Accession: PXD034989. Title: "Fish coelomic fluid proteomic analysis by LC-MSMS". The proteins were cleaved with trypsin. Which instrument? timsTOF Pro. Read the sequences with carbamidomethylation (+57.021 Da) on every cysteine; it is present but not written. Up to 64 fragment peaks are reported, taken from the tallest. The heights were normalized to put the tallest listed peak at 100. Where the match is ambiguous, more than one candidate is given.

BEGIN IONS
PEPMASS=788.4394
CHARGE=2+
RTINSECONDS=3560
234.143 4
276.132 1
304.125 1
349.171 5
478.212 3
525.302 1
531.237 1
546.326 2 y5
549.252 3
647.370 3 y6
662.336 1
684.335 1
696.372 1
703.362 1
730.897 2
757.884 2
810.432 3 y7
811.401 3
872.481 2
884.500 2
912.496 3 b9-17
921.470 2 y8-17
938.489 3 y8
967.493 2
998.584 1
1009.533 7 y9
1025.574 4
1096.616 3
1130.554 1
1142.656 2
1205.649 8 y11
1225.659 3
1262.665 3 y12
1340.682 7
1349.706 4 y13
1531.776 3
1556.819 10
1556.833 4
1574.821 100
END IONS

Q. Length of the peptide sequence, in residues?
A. 15 residues in total.

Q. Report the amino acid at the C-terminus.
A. The residue is lysine (K).

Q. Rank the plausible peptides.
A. LLSGPVAQYTALSQK [high, 99%]

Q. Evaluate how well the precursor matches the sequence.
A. The calculated m/z comes out at 788.4407, for an error of -1.6 ppm.

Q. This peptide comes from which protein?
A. Adenylyl cyclase-associated protein (LOC113062120, A0A6P6LSP4, Carassius auratus), residues 47 to 61 (shared; other genes: 8).